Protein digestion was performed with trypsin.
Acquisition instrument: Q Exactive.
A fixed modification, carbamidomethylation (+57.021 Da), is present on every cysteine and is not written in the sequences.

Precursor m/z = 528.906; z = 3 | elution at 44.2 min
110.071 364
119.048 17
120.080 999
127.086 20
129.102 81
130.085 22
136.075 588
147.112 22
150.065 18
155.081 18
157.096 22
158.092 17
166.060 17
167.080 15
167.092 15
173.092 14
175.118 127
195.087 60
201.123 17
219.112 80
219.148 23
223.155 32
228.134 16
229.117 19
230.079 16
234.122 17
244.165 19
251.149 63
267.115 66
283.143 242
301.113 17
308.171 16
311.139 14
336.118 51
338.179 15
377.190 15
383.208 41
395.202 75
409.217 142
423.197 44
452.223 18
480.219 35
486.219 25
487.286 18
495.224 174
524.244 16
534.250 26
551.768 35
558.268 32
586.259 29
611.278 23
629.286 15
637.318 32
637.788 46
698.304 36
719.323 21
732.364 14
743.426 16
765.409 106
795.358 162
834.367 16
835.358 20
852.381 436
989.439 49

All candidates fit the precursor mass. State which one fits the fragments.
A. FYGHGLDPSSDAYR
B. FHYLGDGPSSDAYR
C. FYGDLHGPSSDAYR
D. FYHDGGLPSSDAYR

The answer is C. b and y ions matched in the spectrum: 10 for A, 9 for B, 14 for C and 10 for D.

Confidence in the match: very strong
Fragment ions:
ion	m/z
y1+	175.12
y2+	338.18
y3+	409.22
y4+	524.24
y5+	611.28
y6+	698.30
y7+	795.36
y8+	852.38
y9+	989.44
y9++	495.22
y10++	551.77
y12++	637.79
y13++	719.32
b2+	311.14
y1-NH3+	158.09
y8-H2O+	834.37
y8-NH3+	835.36
y9-H2O++	486.22
a2+	283.14
int(GP-CO)	127.09
int(GP)	155.08
int(HG-CO)	167.09
int(HG)	195.09
int(DL-CO)	201.12
int(LH-CO)	223.16
int(DL)	229.12
int(LH)	251.15
int(LHG)	308.17
int(YGD)	336.12
int(GDLH)	423.20
imm H	110.07
imm F	120.08
imm Y	136.08